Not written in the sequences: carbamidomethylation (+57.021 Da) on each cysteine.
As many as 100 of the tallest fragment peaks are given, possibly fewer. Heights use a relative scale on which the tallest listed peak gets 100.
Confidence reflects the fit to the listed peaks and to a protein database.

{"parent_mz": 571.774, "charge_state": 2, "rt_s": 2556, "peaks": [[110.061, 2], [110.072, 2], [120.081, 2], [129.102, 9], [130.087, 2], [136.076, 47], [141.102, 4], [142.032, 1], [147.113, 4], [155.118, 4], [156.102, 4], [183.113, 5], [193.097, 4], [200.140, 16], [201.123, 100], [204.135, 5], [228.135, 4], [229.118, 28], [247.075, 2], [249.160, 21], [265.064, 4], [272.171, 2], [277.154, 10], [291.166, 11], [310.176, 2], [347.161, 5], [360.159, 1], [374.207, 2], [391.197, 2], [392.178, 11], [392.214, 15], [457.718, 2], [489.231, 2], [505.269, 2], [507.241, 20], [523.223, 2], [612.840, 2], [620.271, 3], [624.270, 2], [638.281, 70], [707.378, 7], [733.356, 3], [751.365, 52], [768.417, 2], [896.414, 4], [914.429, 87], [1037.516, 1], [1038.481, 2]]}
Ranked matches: {"N[Deamidated]IYLMDTSGK": 0.99}
Mods: deamidation on N1
Elemental formula: C49H79N11O18S
Intensity explained: 87%
Cleavages seen: 8 of 9
Species: Homo sapiens
Identified fragments: 147.11 y1+; 204.14 y2+; 291.17 y3+; 392.21 y4+; 507.24 y5+; 638.28 y6+; 751.37 y7+; 914.43 y8+; 457.72 y8++; 229.12 b2+; 392.18 b3+; 505.27 b4+; 129.10 y1-H2O+; 130.09 y1-NH3+; 374.21 y4-H2O+; 489.23 y5-H2O+; 620.27 y6-H2O+; 733.36 y7-H2O+; 896.41 y8-H2O+; 201.12 a2+; 247.08 internal-MD; 249.16 internal-IY-CO; 277.15 internal-IY; 360.16 internal-LMD; 523.22 internal-YLMD; 136.08 immonium Y

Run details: Taxonomy: Homo sapiens. The protease here was trypsin. The technique used to fragment the peptides was HCD.